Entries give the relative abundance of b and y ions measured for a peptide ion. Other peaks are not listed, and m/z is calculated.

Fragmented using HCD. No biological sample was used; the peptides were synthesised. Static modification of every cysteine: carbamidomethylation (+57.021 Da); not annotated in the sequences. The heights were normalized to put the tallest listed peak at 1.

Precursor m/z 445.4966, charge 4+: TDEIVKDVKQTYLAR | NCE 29
175.119  0.27 y1 | 180.124  0.03 y3^2+ | 217.082  0.63 b2 | 246.156  0.48 y2 | 261.655  0.05 y4^2+ |
346.124  0.25 b3 | 359.240  0.84 y3 | 376.208  0.07 y6^2+ | 401.203  0.01 b7^2+ | 407.903  0.09 y10^3+ |
440.256  0.18 y7^2+ | 440.926  0.06 y11^3+ | 459.209  0.08 b4 | 478.621  0.17 y12^3+ | 489.790  0.44 y8^2+ |
521.635  0.33 y13^3+ | 522.303  0.58 y4 | 547.304  0.27 y9^2+ | 559.977  1.00 y14^3+ | 578.814  0.04 b10^2+ |
611.351  0.40 y10^2+ | 623.351  0.54 y5 | 629.338  0.04 b11^2+ | 660.885  0.37 y11^2+ | 717.427  0.18 y12^2+ |
751.410  0.31 y6 | 801.399  0.03 b7 | 879.505  0.05 y7 | 900.467  0.02 b8 | 978.573  0.02 y8 |
1093.600  0.03 y9

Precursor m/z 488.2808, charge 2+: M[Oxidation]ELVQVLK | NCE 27
147.113  0.36 y1 | 260.197  0.39 y2 | 277.085  0.50 b2 | 350.242  0.05 y6^2+ | 359.265  0.18 y3 |
390.169  0.39 b3 | 487.324  0.41 y4 | 489.238  0.09 b4 | 586.392  0.91 y5 | 617.296  0.07 b5 |
699.476  1.00 y6 | 716.365  0.11 b6 | 828.519  0.25 y7

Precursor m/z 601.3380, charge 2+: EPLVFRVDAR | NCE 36
175.119  0.10 y1 | 227.103  0.01 b2 | 246.156  1.00 y2 | 340.187  0.01 b3 | 361.183  0.02 y3 |
421.250  0.03 b7^2+ | 460.251  0.02 y4 | 536.817  0.27 y9^2+ | 742.425  0.02 b6 | 763.421  0.01 y6 |
956.520  0.44 b8 | 1027.557  0.02 b9

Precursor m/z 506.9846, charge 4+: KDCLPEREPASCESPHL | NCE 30
132.102  0.03 y1 | 227.126  0.03 y4^2+ | 244.129  0.05 b2 | 269.161  0.43 y2 | 343.499  0.06 b8^3+ |
366.214  0.44 y3 | 371.663  0.19 y6^2+ | 375.850  0.01 b9^3+ | 404.160  0.14 b3 | 415.179  0.12 y7^2+ |
428.540  0.08 b11^3+ | 450.224  0.02 b7^2+ | 453.246  0.30 y4 | 499.224  0.01 y9^2+ | 503.565  0.03 y13^3+ |
514.745  0.98 b8^2+ | 517.244  0.12 b4 | 563.271  0.28 b9^2+ | 582.288  0.50 y5 | 598.790  1.00 b10^2+ |
642.306  0.50 b11^2+ | 706.317  0.03 y12^2+ | 722.321  0.11 b12^2+ | 742.319  0.22 y6 | 743.339  0.08 b6 |
754.844  0.10 y13^2+ | 786.843  0.06 b13^2+ | 829.351  0.13 y7 | 830.359  0.07 b14^2+ | 900.388  0.01 y8 |
1028.483  0.02 b8

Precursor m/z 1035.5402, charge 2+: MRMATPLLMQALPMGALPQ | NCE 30
147.076  0.12 y1 | 244.129  1.00 y2 | 357.213  0.07 y3 | 523.271  0.01 b9^2+ | 587.301  0.03 b10^2+ |
591.274  0.04 b5 | 622.819  0.07 b11^2+ | 679.361  0.01 b12^2+ | 713.365  0.07 y7 | 801.411  0.02 b7 |
857.437  0.01 b16^2+ | 914.495  0.04 b8 | 1045.536  0.02 b9 | 1173.594  0.02 b10 | 1244.631  0.03 b11 |
1357.715  0.14 b12 | 1713.867  0.02 b16 | 1826.951  0.06 b17

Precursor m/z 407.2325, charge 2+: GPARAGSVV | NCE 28
118.086  0.58 y1 | 155.081  0.05 b2 | 217.155  0.10 y2 | 226.119  0.02 b3 | 299.159  0.05 b7^2+ |
348.693  0.05 b8^2+ | 378.722  0.04 y8^2+ | 382.220  0.10 b4 | 453.257  0.04 b5 | 510.278  0.08 b6 |
588.346  0.04 y6 | 597.310  0.72 b7 | 659.383  0.21 y7 | 696.379  1.00 b8

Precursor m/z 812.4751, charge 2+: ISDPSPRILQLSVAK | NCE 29
147.113  0.13 y1 | 201.123  0.04 b2 | 218.150  0.16 y2 | 317.218  0.04 y3 | 404.250  0.05 y4 |
554.311  0.04 b10^2+ | 610.854  0.04 b11^2+ | 654.370  0.05 b12^2+ | 654.904  1.00 y12^2+ | 979.557  0.02 b9 |
1107.616  0.04 b10 | 1220.700  0.04 b11 | 1307.732  0.04 b12 | 1406.800  0.07 b13 | 1477.837  0.05 b14

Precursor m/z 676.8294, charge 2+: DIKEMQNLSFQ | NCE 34
147.076  1.00 y1 | 229.118  0.08 b2 | 294.145  0.50 y2 | 357.213  0.03 b3 | 373.181  0.01 b6^2+ |
381.177  0.05 y3 | 430.203  0.05 b7^2+ | 486.256  0.13 b4 | 530.261  0.03 b9^2+ | 617.296  0.07 b5 |
745.355  0.09 b6 | 859.398  0.12 b7 | 972.482  0.06 b8 | 1059.514  0.06 b9 | 1124.541  0.03 y9

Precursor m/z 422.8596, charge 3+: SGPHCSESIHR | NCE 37
145.061  0.16 b2 | 156.593  0.19 y2^2+ | 175.119  0.87 y1 | 213.135  0.07 y3^2+ | 242.114  0.03 b3 |
256.651  0.05 y4^2+ | 270.105  0.03 b5^2+ | 312.178  1.00 y2 | 321.172  0.02 y5^2+ | 378.142  0.02 b7^2+ |
379.172  0.17 b4 | 425.262  0.31 y3 | 444.703  0.02 y7^2+ | 512.294  0.62 y4 | 513.233  0.14 y8^2+ |
539.203  0.12 b5 | 626.235  0.08 b6 | 641.337  0.10 y5 | 728.369  0.22 y6 | 755.278  0.05 b7 |
842.310  0.03 b8 | 888.399  0.33 y7 | 1025.458  0.04 y8

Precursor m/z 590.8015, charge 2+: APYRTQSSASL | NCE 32
132.102  0.36 y1 | 169.097  0.11 b2 | 219.134  0.97 y2 | 290.171  0.05 y3 | 359.188  0.07 b6^2+ |
402.704  0.04 b7^2+ | 446.220  0.28 b8^2+ | 464.235  0.07 y5 | 481.738  0.11 b9^2+ | 488.262  0.10 b4 |
525.254  0.12 b10^2+ | 555.283  0.13 y10^2+ | 589.309  0.05 b5 | 717.368  0.25 b6 | 804.400  0.21 b7 |
849.442  0.10 y8 | 891.432  0.48 b8 | 962.469  1.00 b9 | 1012.506  0.26 y9 | 1049.501  0.30 b10 |
1109.559  0.05 y10

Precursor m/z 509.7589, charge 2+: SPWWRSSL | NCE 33
132.102  0.05 y1 | 185.092  0.18 b2 | 219.134  0.02 y2 | 371.171  0.05 b3 | 400.696  0.03 b6^2+ |
417.716  0.03 y6^2+ | 444.212  0.02 b7^2+ | 462.267  0.15 y4 | 466.243  0.46 y7^2+ | 648.346  0.78 y5 |
713.352  0.03 b5 | 800.384  0.02 b6 | 834.426  1.00 y6 | 887.416  0.02 b7 | 931.478  0.07 y7

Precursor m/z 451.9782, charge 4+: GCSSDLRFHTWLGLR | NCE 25
175.119  0.05 y1 | 218.059  0.14 b2 | 288.203  0.01 y2 | 345.224  0.14 y3 | 373.221  0.05 y6^2+ |
433.588  0.31 y10^3+ | 458.309  0.24 y4 | 500.941  0.08 y12^3+ | 507.150  0.01 b5 | 515.285  0.02 y8^2+ |
529.951  1.00 y13^3+ | 530.735  0.02 b9^2+ | 583.295  0.05 y14^3+ | 644.388  0.15 y5 | 649.878  0.04 y10^2+ |
707.391  0.08 y11^2+ | 745.436  0.07 y6 | 750.907  0.05 y12^2+